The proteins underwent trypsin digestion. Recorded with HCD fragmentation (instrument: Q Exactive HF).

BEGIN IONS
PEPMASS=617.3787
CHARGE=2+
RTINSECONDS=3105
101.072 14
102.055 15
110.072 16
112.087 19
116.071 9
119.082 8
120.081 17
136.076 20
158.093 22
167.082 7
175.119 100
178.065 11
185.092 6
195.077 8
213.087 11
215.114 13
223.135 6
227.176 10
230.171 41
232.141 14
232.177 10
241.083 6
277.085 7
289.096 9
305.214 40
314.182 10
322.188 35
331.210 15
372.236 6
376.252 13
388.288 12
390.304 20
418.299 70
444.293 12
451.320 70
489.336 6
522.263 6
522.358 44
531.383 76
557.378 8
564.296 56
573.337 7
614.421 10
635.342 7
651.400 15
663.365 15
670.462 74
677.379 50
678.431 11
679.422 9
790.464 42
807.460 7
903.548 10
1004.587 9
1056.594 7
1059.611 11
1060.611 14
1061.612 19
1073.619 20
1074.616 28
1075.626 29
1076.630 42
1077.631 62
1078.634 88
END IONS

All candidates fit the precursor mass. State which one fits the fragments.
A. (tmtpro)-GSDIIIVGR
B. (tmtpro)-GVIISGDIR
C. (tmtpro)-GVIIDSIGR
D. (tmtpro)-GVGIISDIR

A
Matched fragment ions of the b and y series: 10 for A, 1 for B, 2 for C and 1 for D.

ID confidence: 99%
Interpreted peaks: 112.087 R-NH3 immonium, 158.093 y1-NH3, 175.119 y1, 215.114 y2-NH3, 232.141 y2, 305.214 intact tag, 314.182 y3-NH3, 331.210 y3, 444.293 y4, 557.378 y5, 564.296 b3, 670.462 y6, 677.379 b4, 790.464 b5, 903.548 b6